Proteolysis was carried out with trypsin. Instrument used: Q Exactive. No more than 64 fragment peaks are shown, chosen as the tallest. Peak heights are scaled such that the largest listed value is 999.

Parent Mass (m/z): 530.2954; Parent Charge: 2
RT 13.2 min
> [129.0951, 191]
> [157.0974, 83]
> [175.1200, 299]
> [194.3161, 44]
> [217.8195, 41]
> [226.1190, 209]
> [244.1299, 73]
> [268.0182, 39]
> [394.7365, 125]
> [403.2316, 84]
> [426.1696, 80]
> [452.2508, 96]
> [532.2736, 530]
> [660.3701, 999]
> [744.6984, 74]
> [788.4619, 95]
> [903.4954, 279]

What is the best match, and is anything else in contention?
{"GVDKKEVER": "99%"}

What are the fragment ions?
mz,ion
157.0974,b2
175.1200,y1
244.1299,a3
394.7365,y6^2
403.2316,y3
452.2508,y7^2
532.2736,y4
660.3701,y5
788.4619,y6
903.4954,y7